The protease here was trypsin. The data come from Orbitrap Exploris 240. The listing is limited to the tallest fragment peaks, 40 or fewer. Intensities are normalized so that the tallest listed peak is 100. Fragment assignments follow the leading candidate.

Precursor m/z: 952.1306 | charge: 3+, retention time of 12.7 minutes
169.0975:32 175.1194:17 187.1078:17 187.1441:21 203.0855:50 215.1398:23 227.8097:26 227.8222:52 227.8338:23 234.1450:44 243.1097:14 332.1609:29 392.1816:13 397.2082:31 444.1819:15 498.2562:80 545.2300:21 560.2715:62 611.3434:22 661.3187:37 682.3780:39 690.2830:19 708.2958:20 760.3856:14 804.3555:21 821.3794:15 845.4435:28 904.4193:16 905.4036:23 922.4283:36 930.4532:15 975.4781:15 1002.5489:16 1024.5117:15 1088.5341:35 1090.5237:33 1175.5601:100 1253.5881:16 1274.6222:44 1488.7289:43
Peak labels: y2 = 234.15, y3 = 397.21, y4 = 498.26, y5 = 611.34, y6 = 682.38, y7 = 845.44, y9 = 1088.53, y10 = 1175.56, y11 = 1274.62, y13 = 1488.73, b4 = 444.18, b5 = 545.23, b6 = 708.30, b7 = 821.38, b8 = 922.43, b10 = 1090.52, b11 = 1253.59, b6-H2O = 690.28, b7-NH3 = 804.36, b8-H2O = 904.42, b8-NH3 = 905.40, PA internal = 169.10, VS internal = 187.11, IT-CO internal = 187.14, IT internal = 215.14, NQ internal = 243.11, PAY internal = 332.16, YID internal = 392.18, PAYID internal = 560.27
Best hit: NSNQTYITPAYIDVVSNEYAITYSK
Match confidence: very high
Modified residues: none
Molecular formula: C128H192N30O44
Calculated monoisotopic mass: 2853.3709 Da
Matched intensity: 77%
Bonds covered: 17 of 24
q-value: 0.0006
Observed mass: 2853.370 Da